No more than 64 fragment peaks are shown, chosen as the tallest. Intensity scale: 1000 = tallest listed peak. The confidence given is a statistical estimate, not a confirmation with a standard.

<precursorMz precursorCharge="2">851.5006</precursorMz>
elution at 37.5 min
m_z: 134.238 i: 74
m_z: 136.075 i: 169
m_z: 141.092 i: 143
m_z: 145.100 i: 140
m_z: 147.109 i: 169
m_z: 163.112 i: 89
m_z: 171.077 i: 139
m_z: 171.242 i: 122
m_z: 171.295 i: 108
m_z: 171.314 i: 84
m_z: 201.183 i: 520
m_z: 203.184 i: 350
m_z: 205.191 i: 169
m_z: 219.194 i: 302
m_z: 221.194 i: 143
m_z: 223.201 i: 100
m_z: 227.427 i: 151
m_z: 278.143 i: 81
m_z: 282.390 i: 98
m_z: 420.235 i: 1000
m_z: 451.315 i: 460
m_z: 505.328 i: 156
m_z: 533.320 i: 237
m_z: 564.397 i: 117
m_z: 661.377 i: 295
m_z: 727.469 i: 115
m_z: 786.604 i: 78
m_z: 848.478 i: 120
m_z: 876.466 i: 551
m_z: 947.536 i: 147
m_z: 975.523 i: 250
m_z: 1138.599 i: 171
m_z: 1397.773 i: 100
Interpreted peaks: imm(Y) at 136.075, b1 at 420.235, y1 at 451.315, a2 at 505.328, b2 at 533.320, y2 at 564.397, b3 at 661.377, b5 at 876.466, a6 at 947.536, b6 at 975.523, b7 at 1138.599
Putative IDs:
1. [iTRAQ8plex]-DIQTNVYIK[iTRAQ8plex] (secure, 99%)
Molecular formula: C63[13C]14H128N18[15N]2O22
Theoretical neutral mass: 1700.9922 Da
Bonds covered: 7 of 8
Neutral mass: 1700.987 Da
Order not shown by the fragments: T4-N5

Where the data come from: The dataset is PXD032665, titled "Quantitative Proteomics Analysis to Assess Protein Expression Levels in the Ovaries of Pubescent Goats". The origin of the sample is Capra hircus. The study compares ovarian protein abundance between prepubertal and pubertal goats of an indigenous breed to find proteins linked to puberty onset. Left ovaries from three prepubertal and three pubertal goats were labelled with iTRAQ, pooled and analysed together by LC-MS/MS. Sample conditions: strain: Anhui white goat; material: ovary; itraq mix: prepubertal and pubertal ovaries. Cleaved with trypsin. Mass spectrometer: Q Exactive HF.